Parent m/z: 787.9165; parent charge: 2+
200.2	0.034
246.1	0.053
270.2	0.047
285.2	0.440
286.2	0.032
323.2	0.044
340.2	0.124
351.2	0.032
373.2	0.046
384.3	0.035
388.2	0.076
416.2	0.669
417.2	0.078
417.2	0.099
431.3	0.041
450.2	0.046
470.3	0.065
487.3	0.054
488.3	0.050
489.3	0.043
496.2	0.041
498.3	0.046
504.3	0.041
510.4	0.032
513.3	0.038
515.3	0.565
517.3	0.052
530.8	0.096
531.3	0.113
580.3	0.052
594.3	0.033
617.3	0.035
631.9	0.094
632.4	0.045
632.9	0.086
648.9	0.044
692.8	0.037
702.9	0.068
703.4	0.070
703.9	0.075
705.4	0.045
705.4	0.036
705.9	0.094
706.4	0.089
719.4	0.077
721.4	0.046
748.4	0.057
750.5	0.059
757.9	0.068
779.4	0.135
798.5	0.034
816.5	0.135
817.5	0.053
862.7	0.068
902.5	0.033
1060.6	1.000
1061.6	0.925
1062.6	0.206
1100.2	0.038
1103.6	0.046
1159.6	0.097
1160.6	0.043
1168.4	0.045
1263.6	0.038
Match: AVNMVPFPRLHFF (0.99)
Modifications: none | Explained intensity: 52% | Bond coverage: 8 of 12 | Observed mass: 1573.818 Da
Ion assignments: [(285.2, "b3"), (388.2, "a4"), (416.2, "b4"), (417.2, "b4+i"), (450.2, "y3"), (487.3, "a5"), (498.3, "b5-NH3"), (515.3, "b5"), (530.8, "y8²⁺"), (580.3, "y9²⁺"), (594.3, "b6-H2O"), (631.9, "b11²⁺"), (702.9, "y11²⁺"), (719.4, "y5"), (798.5, "y6-H2O"), (816.5, "y6"), (817.5, "y6+i"), (1060.6, "y8"), (1159.6, "y9"), (1160.6, "y9+i")]

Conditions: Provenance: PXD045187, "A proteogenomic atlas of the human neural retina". Material from Homo sapiens was analysed. Retina homogenised, reduced/alkylated, in-solution digestion with trypsin, chymotrypsin or LysC+AspN; Evosep One C18 (30 samples/day), timsTOF Pro 2, positive mode dda-PASEF. Experimental condition: material: neural retina; clinical group: healthy (no visual impairment). The protein sample was treated with chymotrypsin for digestion. Acquisition instrument: timsTOF Pro 2. Fragment tolerance: 0.5 m/z.